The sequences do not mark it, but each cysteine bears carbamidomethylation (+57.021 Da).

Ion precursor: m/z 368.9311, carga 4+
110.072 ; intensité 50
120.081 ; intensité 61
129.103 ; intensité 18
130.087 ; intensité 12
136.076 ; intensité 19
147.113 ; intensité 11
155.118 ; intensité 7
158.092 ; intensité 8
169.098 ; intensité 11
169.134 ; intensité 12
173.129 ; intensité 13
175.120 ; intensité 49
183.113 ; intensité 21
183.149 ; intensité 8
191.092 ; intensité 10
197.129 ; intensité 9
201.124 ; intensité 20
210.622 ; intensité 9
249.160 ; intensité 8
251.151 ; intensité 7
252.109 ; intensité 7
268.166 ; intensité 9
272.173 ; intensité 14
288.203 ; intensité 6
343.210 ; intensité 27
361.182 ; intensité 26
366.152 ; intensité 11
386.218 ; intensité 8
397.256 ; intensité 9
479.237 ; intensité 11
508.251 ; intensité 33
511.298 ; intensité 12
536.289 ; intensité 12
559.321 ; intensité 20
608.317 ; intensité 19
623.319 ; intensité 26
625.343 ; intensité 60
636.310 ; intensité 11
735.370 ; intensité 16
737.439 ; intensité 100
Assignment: GHGPVPFEHEPNR (toss-up)
Assigned peaks: [(175.12, "y1"), (386.22, "y3"), (252.11, "b3"), (158.09, "y1-NH3"), (110.07, "Imm-H"), (120.08, "Imm-F")]

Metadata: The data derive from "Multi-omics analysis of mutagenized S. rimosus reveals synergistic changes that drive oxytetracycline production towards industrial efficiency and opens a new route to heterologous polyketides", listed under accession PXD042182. organism=Streptomyces rimosus subsp. rimosus. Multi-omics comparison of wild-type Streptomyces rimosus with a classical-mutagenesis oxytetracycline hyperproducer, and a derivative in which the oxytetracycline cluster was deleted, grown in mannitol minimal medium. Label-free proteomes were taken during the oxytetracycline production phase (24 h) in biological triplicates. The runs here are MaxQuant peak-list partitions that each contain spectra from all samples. Experimental condition: material: cells. The enzyme used for digestion was trypsin. Mass spectrometer: Q Exactive HF. These are deconvoluted peaks, so an ion of higher charge, the precursor included, can appear at its 1+ m/z.